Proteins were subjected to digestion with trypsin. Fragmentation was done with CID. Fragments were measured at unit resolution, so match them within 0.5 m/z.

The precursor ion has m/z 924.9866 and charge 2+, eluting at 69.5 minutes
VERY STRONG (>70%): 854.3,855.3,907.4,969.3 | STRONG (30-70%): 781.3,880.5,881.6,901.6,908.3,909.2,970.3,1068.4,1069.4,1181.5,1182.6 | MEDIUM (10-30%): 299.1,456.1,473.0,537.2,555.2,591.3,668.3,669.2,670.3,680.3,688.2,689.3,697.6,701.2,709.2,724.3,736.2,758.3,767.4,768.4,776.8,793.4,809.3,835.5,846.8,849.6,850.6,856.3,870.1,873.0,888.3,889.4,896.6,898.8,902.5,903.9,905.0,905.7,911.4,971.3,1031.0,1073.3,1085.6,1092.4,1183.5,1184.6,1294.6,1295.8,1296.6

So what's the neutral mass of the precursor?
The expression (m/z − 1.00728) × 2 evaluates to 1847.959 Da.

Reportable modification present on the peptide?
No, none to report.

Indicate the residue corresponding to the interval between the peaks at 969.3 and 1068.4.
The gap amounts to 99.1; the matching residue is valine (V) at residue mass 99.1.

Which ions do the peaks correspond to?
* 969.3 = y8
* 854.3 = y7
* 970.3 = y8 isotope
* 1181.5 = y10
* 1068.4 = y9
* 1182.6 = y10 isotope
* 880.5 = b7
* 781.3 = b6
* 668.3 = b5
* 555.2 = b4
* 456.1 = b3
* 591.3 = y10^2+
* 473.0 = y4
* 1294.6 = y11
* 299.1 = a2
* 669.2 = b5 isotope
* 537.2 = b4-H2O
* 1092.4 = b9

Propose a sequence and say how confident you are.
YYEVILVDPFHNAIR
Certainty: almost certain

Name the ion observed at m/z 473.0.
Assignment for m/z 473.0: y4, i.e. the last 4 residues (NAIR), charge 1+.

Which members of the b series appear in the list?
b3, b4, b5, b6, b7 and b9.

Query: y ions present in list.
y4, y7, y8, y9, y10 and y11.

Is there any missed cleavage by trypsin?
No missed cleavages.